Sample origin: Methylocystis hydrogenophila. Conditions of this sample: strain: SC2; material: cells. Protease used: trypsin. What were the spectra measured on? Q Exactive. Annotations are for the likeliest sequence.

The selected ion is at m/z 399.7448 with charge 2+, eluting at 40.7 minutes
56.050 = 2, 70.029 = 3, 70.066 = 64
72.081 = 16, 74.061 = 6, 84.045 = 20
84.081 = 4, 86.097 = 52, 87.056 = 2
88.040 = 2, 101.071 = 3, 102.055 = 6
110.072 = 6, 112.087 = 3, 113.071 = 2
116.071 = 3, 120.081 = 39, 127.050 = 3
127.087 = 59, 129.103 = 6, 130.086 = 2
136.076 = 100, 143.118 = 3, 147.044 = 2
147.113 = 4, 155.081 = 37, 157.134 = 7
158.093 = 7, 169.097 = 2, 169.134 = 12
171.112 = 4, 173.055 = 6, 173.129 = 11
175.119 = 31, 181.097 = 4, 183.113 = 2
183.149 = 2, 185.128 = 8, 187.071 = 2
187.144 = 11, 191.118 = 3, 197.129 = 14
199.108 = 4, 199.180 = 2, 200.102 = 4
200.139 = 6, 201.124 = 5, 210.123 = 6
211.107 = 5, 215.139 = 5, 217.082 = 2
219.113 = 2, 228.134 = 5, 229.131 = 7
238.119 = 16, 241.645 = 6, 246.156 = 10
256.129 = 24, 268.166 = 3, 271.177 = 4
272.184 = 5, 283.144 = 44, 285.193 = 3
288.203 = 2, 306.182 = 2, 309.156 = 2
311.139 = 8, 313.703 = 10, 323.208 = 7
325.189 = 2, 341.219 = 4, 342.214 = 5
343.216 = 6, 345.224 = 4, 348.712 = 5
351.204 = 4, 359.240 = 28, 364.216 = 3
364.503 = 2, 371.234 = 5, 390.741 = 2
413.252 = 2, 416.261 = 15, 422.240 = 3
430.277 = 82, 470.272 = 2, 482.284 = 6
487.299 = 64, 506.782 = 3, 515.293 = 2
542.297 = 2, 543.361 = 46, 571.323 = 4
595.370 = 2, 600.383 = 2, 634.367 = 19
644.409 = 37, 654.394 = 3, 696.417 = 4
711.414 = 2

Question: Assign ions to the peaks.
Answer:
175.119	y1
246.156	y2
359.240	y3
430.277	y4
543.361	y5
272.184	y5^2
644.409	y6
371.234	y7^2
155.081	b2
256.129	b3
158.093	y1-17
229.131	y2-17
342.214	y3-17
413.252	y4-17
313.703	y6-18^2
238.119	b3-18
351.204	b4-18
422.240	b5-18
127.087	a2
228.134	a3
390.741	precursor-18^2
157.134	LA-28 internal
171.112	PT-28 internal
181.097	PT-18 internal
185.128	LA internal
187.144	TL-28 internal
197.129	TL-18 internal
199.108	PT internal
215.139	TL internal
70.066	imm(P)
74.061	imm(T)
86.097	imm(L/I)
112.087	imm(R-17)

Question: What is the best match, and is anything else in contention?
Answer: GPTLAIAR
Chance of being right: 0.99